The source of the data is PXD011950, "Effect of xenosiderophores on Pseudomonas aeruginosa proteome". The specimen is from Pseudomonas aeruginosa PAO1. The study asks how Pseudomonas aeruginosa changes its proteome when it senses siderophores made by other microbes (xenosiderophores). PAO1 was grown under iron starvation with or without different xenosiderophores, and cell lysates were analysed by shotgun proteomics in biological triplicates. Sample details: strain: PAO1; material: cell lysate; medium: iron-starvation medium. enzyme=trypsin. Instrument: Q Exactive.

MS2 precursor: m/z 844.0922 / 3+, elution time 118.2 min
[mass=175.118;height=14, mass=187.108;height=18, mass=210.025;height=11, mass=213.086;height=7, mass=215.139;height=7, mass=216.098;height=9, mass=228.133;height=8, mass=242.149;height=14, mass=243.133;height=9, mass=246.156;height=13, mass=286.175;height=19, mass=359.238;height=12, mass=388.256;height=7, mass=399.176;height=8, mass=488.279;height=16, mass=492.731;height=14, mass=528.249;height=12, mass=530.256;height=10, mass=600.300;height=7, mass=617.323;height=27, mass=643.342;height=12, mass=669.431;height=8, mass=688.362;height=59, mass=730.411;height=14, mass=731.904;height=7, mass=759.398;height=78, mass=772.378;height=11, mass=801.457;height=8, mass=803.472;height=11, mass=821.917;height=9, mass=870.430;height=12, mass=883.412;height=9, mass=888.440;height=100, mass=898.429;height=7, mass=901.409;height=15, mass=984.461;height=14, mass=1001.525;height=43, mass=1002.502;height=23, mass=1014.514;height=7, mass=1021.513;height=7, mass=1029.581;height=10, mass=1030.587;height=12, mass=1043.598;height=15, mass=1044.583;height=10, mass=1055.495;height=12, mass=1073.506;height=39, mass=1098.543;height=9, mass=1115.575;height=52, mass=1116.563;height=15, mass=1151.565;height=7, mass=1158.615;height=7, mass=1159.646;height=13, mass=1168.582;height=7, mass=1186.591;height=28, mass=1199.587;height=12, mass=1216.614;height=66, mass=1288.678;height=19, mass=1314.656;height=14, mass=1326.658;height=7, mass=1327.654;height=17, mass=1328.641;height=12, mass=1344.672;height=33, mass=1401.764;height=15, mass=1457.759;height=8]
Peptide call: ATKGGDIEETALQTNLEAAEEIAR (prob. 99%)
PTMs: none; Precursor mass error: -0.4 ppm; Bonds covered: 16 of 23; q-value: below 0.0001; Order taken from the database: A1-D6, E9-A11
Fragment ions: y(1) at 175.118; y(2) at 246.156; y(3) at 359.238; y(4) at 488.279; y(5) at 617.323; y(6) at 688.362; y(7) at 759.398; y(8) at 888.440; y(9) at 1001.525; y(10) at 1115.575; y(11) at 1216.614; y(12) at 1344.672; y(13) at 1457.759; b(6) at 530.256; b(7) at 643.342; b(8) at 772.378; b(11) at 1073.506; b(12) at 1186.591; b(13) at 1314.656; b(16)++ at 821.917; y(5)-NH3 at 600.300; y(8)-H2O at 870.430; y(10)-NH3 at 1098.543; y(11)-NH3 at 1199.587; y(12)-H2O at 1326.658; y(12)-NH3 at 1327.654; b(9)-H2O at 883.412; b(10)-H2O at 984.461; b(10)-H2O++ at 492.731; b(11)-H2O at 1055.495; b(11)-H2O++ at 528.249; b(12)-H2O at 1168.582; int IE-CO at 215.139; int TN at 216.098; int NL at 228.133; int LQ at 242.149; int IE at 243.133; int TAL at 286.175